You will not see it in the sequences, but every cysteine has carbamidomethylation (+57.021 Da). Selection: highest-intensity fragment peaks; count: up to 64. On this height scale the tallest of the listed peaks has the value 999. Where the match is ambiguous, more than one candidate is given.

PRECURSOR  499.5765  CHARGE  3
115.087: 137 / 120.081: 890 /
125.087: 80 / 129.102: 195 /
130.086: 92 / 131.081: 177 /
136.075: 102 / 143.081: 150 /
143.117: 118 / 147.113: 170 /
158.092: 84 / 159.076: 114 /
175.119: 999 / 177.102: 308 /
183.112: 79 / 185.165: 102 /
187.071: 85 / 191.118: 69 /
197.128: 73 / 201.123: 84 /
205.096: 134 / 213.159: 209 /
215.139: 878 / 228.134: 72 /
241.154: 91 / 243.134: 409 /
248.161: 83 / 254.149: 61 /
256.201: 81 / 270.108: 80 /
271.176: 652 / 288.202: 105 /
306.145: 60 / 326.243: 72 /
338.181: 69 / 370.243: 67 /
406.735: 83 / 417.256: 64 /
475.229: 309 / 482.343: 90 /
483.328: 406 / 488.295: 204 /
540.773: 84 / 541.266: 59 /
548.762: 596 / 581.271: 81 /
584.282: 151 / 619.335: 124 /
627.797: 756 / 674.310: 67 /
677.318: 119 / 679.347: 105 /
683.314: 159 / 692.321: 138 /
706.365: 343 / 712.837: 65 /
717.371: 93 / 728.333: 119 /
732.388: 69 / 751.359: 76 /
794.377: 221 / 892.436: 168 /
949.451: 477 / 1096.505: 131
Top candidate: LESAFGGESMANRK (0.99)
Formula: C62H101N19O22S
Explained intensity: 56%
Precursor neutral mass: 1495.708 Da
Termini: one end was not made by the enzyme
Interpreted peaks:
120.081  imm. F
129.102  y_1-H2O
130.086  y_1-NH3
131.081  internal SA-CO
147.113  y_1
159.076  internal SA
177.102  internal FG-CO
187.071  internal GE
205.096  internal FG
215.139  a_2
243.134  b_2
306.145  internal SAF
417.256  y_3
475.229  y_9++
488.295  y_4
548.762  y_10++
584.282  y_11++
619.335  y_5
627.797  y_12++
683.314  y_13-H2O++
692.321  y_13++
706.365  y_6
892.436  y_8
949.451  y_9

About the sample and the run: Peptides were generated by digestion with trypsin. Data were collected with HCD fragmentation on Q Exactive.